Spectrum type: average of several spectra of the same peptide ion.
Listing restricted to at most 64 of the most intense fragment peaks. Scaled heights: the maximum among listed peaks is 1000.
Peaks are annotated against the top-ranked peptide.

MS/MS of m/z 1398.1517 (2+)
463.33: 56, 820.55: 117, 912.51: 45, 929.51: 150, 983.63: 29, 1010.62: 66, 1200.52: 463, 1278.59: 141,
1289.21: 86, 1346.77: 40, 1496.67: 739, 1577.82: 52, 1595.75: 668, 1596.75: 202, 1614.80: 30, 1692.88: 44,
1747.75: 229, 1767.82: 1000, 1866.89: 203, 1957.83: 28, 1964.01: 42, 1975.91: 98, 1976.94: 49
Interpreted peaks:
  463.33 y4
  820.55 y7 +LIM
  1278.59 y11
  1496.67 y13 +SM
  1595.75 y14 +V
  1767.82 y16 +GD
  1866.89 y17 +V
  929.51 b8
  1200.52 b11 +VGD
  1747.75 b16
  1975.91 b18 +VE
  1577.82 y14-H2O
  1692.88 y15-H2O
  1964.01 y18-NH3
  912.51 b8-NH3
  1010.62 b9-H2O
  1614.80 b15-H2O
  1957.83 b18-H2O
  1596.75 y14 isotope
  1976.94 b18 isotope
ID: VKDLDDENVGDVSMDDVELIMSQTK
Reliability: 0.90
Close rivals: none in contention
PTMs: none; Molecular formula: C115H191N29O47S2; Theoretical neutral mass: 2794.2889 Da

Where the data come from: Source species: Plasmodium falciparum. Fragmentation used: CID. Fragment m/z values are accurate only to about 0.5.